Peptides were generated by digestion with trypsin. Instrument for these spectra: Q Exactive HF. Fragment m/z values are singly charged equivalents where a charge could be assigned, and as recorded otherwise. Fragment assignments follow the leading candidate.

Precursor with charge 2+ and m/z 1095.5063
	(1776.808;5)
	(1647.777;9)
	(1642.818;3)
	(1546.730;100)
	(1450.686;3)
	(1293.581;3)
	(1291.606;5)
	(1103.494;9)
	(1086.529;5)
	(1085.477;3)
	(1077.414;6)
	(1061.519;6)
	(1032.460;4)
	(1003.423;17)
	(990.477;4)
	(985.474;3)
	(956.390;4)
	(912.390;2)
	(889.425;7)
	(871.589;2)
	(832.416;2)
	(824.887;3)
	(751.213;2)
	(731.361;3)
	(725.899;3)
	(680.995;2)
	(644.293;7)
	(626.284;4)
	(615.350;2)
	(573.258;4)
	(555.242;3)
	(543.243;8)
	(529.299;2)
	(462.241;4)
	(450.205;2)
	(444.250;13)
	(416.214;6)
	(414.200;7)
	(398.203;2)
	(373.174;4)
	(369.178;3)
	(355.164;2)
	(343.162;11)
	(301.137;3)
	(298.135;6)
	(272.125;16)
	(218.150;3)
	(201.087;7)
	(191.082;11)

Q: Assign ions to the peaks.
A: 1546.730 is y16 | 272.125 is b3 | 444.250 is y4 | 343.162 is b4 | 1647.777 is y17 | 543.243 is b6 | 201.087 is internal AE | 644.293 is b7 | 889.425 is y9 | 414.200 is b5 | 1061.519 is y11 | 1291.606 is y13 | 1776.808 is y18 | 373.174 is internal AAET | 626.284 is b7-H2O | 990.477 is y10 | 369.178 is internal APEA | 731.361 is y7 | 218.150 is y2 | 832.416 is y8

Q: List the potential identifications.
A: AAEAAETPGTTEATGTSEAPEAK
Confidence: confident